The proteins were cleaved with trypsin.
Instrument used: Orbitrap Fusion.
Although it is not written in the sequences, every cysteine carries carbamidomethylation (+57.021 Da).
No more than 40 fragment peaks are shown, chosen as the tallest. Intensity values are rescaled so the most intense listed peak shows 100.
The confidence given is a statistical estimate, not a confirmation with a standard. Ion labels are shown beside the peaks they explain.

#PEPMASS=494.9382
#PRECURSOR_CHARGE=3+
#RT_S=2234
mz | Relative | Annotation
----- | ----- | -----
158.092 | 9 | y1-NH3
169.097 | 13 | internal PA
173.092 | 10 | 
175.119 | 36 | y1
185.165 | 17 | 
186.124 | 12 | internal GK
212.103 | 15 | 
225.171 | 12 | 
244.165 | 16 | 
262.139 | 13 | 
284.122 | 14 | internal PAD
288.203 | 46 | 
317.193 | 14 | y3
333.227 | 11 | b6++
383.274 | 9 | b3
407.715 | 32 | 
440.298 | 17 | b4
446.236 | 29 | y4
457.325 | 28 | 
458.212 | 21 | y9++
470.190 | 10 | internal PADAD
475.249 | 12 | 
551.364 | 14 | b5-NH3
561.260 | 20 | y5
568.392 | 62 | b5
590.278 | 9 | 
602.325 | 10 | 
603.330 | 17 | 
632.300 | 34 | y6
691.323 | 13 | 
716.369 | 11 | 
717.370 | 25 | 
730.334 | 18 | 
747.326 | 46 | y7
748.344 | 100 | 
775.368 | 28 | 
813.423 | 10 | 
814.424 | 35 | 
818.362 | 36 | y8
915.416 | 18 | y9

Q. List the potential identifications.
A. RILGKPADADEAAR 99%
Apparently also in the isolation window: AGIGTDNVDK (2+, m/z 495.25): y2 262.139, y4 475.249, y5 590.278, y6 691.323, y7 748.344